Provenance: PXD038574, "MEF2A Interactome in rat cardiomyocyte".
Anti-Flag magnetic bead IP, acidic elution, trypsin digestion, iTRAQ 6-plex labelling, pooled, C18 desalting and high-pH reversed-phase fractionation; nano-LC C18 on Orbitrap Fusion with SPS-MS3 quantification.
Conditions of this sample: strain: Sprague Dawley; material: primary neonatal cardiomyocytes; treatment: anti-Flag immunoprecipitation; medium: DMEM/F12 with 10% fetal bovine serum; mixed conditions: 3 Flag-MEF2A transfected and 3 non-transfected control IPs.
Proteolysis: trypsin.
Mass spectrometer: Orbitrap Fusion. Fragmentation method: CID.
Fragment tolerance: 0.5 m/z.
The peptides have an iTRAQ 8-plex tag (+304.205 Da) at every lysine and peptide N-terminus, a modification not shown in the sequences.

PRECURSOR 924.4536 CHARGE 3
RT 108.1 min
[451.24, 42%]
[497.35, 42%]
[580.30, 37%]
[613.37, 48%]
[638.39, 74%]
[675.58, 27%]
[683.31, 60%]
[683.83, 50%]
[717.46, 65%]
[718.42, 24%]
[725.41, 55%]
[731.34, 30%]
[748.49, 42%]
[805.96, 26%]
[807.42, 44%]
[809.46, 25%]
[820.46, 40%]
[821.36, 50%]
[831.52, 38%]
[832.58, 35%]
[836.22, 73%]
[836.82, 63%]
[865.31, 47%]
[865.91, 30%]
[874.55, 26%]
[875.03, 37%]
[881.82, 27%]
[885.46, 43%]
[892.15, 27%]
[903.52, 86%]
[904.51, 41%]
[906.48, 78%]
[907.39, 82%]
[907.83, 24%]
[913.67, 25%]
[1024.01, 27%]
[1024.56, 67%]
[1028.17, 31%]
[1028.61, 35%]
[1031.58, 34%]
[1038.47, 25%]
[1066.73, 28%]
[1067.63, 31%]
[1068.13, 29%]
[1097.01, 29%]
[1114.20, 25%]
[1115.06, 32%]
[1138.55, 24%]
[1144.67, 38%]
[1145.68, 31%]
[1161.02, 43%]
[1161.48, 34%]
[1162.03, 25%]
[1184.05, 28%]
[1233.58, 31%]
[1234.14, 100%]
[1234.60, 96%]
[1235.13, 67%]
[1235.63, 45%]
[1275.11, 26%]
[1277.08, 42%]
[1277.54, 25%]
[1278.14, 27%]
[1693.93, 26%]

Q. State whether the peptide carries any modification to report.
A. No, nothing to report.

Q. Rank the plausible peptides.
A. GFESPSDNSSAMLLQWHEK
How sure: firm

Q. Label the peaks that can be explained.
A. y1 451.24 | y2 580.30 | y3 717.46 | y4 903.52 | y5 1031.58 | y6 1144.67 | y12²⁺ 874.55 | y15²⁺ 1024.01 | y16²⁺ 1067.63 | b3 638.39 | b4 725.41 | b7 1024.56 | b8 1138.55 | b9²⁺ 613.37 | b16²⁺ 1028.17 | b17²⁺ 1097.01 | b18²⁺ 1161.02 | y15³⁺ or b11-H2O²⁺ 683.31 | y3 isotope 718.42 | y4 isotope 904.51 | y6 isotope 1145.68